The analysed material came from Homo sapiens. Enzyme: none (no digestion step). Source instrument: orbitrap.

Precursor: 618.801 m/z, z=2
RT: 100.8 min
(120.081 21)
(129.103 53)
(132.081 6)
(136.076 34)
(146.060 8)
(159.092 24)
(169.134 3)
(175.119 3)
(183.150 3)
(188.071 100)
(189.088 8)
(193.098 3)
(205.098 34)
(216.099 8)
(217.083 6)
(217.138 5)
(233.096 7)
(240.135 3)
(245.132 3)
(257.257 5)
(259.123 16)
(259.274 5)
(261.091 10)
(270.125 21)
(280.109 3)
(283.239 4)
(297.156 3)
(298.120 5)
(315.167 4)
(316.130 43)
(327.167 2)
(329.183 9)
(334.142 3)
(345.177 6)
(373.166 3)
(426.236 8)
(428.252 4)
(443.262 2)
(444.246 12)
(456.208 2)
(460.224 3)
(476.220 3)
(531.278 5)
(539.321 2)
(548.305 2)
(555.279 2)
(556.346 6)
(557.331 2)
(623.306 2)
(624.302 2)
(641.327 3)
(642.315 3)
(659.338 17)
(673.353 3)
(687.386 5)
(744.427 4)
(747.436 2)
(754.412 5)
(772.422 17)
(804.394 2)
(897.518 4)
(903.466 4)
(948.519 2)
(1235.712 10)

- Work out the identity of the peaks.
  205.098 [y1 +W], 334.142 [y2 +E], 217.083 [b2 +SE], 345.177 [b3 +K], 444.246 [b4 +V], 531.278 [b5 +S], 659.338 [b6 +Q], 772.422 [b7 +L], 903.466 [b8 +M], 316.130 [y2-H2O], 327.167 [b3-H2O], 426.236 [b4-H2O], 641.327 [b6-H2O], 642.315 [b6-NH3], 754.412 [b7-H2O], 189.088 [a2], 744.427 [a7], 297.156 [internal-VSQ-H2O], 315.167 [internal-VSQ], 329.183 [internal-SQL], 428.252 [internal-VSQL], 443.262 [internal-KVSQ], 460.224 [internal-SQLM], 159.092 [Imm-W]

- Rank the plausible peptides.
  SEKVSQLMEW - 99%

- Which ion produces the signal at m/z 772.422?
  m/z 772.422 corresponds to b7, i.e. the first 7 residues (SEKVSQL), charge 1+.